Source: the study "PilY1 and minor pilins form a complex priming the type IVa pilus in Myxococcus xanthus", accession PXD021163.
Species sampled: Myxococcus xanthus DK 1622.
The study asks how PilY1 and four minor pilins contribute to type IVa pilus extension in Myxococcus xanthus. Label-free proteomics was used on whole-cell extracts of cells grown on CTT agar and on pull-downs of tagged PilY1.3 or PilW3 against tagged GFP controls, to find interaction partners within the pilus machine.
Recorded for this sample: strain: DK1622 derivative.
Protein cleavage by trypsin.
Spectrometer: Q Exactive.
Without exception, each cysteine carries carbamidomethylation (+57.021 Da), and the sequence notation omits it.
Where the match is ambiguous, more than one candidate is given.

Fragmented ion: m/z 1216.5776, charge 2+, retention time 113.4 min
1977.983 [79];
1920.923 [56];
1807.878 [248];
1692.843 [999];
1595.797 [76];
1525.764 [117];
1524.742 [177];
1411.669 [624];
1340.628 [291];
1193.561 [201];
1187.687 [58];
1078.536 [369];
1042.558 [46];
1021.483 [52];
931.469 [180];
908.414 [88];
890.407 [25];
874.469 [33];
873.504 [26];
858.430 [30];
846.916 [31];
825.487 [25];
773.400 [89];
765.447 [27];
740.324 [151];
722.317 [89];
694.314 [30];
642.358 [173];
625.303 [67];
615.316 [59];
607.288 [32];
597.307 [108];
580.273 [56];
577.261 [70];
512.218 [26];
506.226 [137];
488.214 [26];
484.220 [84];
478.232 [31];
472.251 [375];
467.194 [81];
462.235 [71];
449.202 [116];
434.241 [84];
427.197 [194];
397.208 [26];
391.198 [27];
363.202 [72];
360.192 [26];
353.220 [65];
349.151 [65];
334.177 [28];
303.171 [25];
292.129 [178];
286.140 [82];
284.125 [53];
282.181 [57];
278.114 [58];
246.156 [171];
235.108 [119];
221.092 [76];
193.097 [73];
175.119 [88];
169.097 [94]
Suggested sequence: YAGYGLDPAIAFDFGTMGLPEAR - 0.99
Explained intensity: 83%
Protein: Prepilin-type N-terminal cleavage/methylation domain protein (MXAN_1367, Q1DCJ9)
Residues: 68-90
Protein's organism: Myxococcus xanthus
Observed mass: 2431.141 Da
Order not shown by the fragments: Y1-A2, G15-T16, G18-L19, P20-E21
Labelled peaks:
m/z 1692.843: y16+
m/z 1411.669: y13+
m/z 472.251: y4+
m/z 1078.536: y10+
m/z 1340.628: y12+
m/z 1807.878: y17+
m/z 1193.561: y11+
m/z 931.469: y9+
m/z 292.129: b3+
m/z 1524.742: y14+
m/z 642.358: y6+
m/z 246.156: y2+
m/z 740.324: b7+
m/z 235.108: b2+
m/z 449.202: internal YGLD
m/z 597.307: a6+
m/z 169.097: internal PA
m/z 722.317: b7-H2O+
m/z 773.400: y7+
m/z 908.414: b9+
m/z 175.119: y1+
m/z 484.220: a5+
m/z 286.140: internal GLD
m/z 467.194: internal FDFG
m/z 1977.983: y19+
m/z 221.092: internal GY
m/z 1595.797: y15+
m/z 193.097: internal GY-CO
m/z 625.303: b6+
m/z 349.151: internal AGYG
m/z 353.220: internal PAIA
m/z 615.316: internal PAIAFD
m/z 278.114: internal GYG
m/z 282.181: internal PAI
m/z 284.125: internal DPA
m/z 607.288: b6-H2O+
m/z 846.916: y16++
m/z 334.177: internal YGL
m/z 391.198: internal GYGL
m/z 512.218: b5+
m/z 397.208: internal LDPA
m/z 890.407: b9-H2O+